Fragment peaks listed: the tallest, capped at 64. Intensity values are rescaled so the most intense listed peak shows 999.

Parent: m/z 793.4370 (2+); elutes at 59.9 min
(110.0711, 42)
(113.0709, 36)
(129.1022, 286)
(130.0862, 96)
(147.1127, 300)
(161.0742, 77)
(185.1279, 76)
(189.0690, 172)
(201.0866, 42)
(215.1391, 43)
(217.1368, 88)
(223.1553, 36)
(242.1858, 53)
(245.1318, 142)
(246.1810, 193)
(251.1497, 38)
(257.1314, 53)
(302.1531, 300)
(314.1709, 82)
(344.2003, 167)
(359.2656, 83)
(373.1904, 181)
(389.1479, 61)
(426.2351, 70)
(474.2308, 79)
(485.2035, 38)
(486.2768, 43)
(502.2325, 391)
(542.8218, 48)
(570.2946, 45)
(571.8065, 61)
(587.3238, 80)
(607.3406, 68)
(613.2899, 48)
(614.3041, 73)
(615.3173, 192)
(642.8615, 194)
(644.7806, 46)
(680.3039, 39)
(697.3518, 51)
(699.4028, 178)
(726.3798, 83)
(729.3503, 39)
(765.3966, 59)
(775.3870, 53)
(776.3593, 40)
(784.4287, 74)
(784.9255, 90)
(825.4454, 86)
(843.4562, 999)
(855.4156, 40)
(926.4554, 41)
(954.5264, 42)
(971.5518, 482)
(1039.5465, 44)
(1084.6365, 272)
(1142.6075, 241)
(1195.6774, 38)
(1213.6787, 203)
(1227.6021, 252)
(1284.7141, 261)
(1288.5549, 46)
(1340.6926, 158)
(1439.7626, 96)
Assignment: GMIAEIKPNGTDIVK 99%
Modified residues: none; Molecular formula: C69H120N18O22S; Calculated monoisotopic mass: 1584.8545 Da; Precursor error: +3.1 ppm; Intensity explained: 80%; Backbone bonds with an ion: 9 of 14; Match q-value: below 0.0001
Peak identities: 129.1022 y1-H2O, 130.0862 y1-NH3, 147.1127 y1, 161.0742 a2, 185.1279 IA internal, 189.0690 b2, 201.0866 AE internal, 217.1368 MI-CO internal, 242.1858 IK internal, 245.1318 MI internal, 246.1810 y2, 302.1531 b3, 314.1709 IAE internal, 359.2656 y3, 373.1904 b4, 486.2768 y9++, 502.2325 b5, 542.8218 y10++, 587.3238 a6, 607.3406 y11++, 614.3041 b12++, 615.3173 b6, 642.8615 y12++, 699.4028 y13++, 726.3798 b7-NH3, 784.4287 precursor-H2O++, 784.9255 precursor-NH3++, 825.4454 y8-H2O, 843.4562 y8, 971.5518 y9, 1084.6365 y10, 1195.6774 y11-H2O, 1213.6787 y11, 1227.6021 b12, 1284.7141 y12, 1340.6926 b13, 1439.7626 b14

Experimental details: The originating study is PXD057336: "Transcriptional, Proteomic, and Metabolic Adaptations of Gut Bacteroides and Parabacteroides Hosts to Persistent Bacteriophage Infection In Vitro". The protease here was trypsin. Mass spectrometer Orbitrap Exploris 480, fragmentation HCD.